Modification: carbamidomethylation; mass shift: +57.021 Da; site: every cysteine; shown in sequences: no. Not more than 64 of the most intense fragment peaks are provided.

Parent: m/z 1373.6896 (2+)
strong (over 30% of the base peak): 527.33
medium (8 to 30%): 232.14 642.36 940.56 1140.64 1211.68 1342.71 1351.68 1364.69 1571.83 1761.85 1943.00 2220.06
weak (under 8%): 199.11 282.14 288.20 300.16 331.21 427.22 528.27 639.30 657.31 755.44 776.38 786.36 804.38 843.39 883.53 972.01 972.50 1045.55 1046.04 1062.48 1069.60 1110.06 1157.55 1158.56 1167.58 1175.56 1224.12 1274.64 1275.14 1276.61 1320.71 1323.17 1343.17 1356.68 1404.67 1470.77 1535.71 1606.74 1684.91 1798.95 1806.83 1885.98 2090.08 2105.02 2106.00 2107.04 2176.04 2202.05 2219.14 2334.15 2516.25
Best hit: TPTLDEFGSNLTQMAAEGKLDPVVGR
ID confidence: 99%
Mods: none | Formula: C118H192N32O41S | Calculated mass: 2745.3643 Da | Error: +0.1 ppm | Explained intensity: 87% | Cleavages seen: 23 of 25 | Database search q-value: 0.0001 | Protein match: ATP-dependent Clp protease regulatory subunit (clpC, Q55662) | Residues: 160-185 | Species: Synechocystis sp. | Precursor neutral mass: 2745.365 Da | Order not fixed by the main ion series: P22-V23, G25-R26
Peak assignments: y5 at 527.33, b21 at 2220.06, y9 at 940.56, prec-H2O(2+) at 1364.69, y2 at 232.14, y11 at 1140.64, y13 at 1342.71, y15 at 1571.83, y19 at 1943.00, y6 at 642.36, y12 at 1211.68, y14 at 1470.77, y10 at 1069.60, y7 at 755.44, y21(2+) at 1110.06, y3 at 331.21, b6 at 657.31, y20 at 2090.08, b5 at 528.27, y24(2+) iso1 at 1275.14, y16 at 1684.91, b11 at 1175.56, y17 at 1798.95, y18 at 1885.98, y23(2+) at 1224.12, b21-H2O at 2202.05, y25(2+) at 1323.17, b7 at 804.38, b10 at 1062.48, y22 at 2334.15, internal-PTLD at 427.22, y24(2+) at 1274.64, b20 at 2105.02, b6-H2O at 639.30, y19(2+) iso1 at 972.50, b15 at 1606.74, y8 at 883.53, b7-H2O at 786.36, b2 at 199.11, b11-H2O iso1 at 1158.56, b14 at 1535.71, y22(2+) at 1167.58, b3-H2O at 282.14, b12 at 1276.61, b3 at 300.16, b17 at 1806.83, b13 at 1404.67, b11-H2O at 1157.55, b8-H2O at 843.39, y19(2+) at 972.01

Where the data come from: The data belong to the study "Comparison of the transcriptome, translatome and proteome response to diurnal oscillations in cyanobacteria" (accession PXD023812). The sample under study is from Synechocystis sp. PCC 6803 substr. GT-I. Recorded for this sample: strain: PCC 6803 substrain GT-I; material: cells; medium: BG-11; setting: turbidostat photobioreactor, artificial day-night light regime, 7% CO2. Peptides were generated by digestion with trypsin. Setup: Q Exactive HF, HCD.